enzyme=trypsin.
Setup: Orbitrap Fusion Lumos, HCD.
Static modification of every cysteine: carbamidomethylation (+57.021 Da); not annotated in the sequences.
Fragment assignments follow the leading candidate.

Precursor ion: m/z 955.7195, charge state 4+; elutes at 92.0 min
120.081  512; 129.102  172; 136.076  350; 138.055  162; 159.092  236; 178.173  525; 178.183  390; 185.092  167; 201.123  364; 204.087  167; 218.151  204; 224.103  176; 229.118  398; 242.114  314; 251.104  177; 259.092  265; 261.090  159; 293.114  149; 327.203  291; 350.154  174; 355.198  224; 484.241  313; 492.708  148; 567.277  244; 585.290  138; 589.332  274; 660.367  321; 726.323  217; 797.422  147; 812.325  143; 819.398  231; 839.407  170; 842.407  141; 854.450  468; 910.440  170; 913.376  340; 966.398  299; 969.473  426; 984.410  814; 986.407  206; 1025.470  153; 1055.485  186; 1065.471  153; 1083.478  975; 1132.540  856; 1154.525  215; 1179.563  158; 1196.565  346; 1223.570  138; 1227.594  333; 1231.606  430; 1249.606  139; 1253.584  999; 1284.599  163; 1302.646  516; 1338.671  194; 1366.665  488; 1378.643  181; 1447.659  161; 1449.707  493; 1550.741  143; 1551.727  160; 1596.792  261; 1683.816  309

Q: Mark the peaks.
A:
mz,ion
218.151,y(2)
589.332,y(6)
660.367,y(7)
797.422,y(8)
854.450,y(9)
969.473,y(10)
1132.540,y(11)
1231.606,y(12)
1302.646,y(13)
1449.707,y(14)
1596.792,y(15)
1683.816,y(16)
842.407,y(16)++
1227.594,y(23)++
229.118,b(2)
812.325,b(7)
913.376,b(8)
984.410,b(9)
492.708,b(9)++
1083.478,b(10)
1196.565,b(11)
1253.584,b(12)
1366.665,b(13)
1550.741,b(15)
129.102,y(1)-H2O
966.398,b(9)-H2O
1065.471,b(10)-H2O
201.123,a(2)
1055.485,a(10)
1338.671,a(13)
185.092,PS internal
224.103,PSG-H2O internal
242.114,PSG internal
261.090,EM internal
355.198,GLPS internal
484.241,PSGLE internal
585.290,PSGLET internal
120.081,Imm-F
136.076,Imm-Y
159.092,Imm-W

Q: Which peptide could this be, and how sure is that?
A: VEMEDAHTAVIGLPSGLETWSFFAVYDGHAGSQVAK
Probability: 99%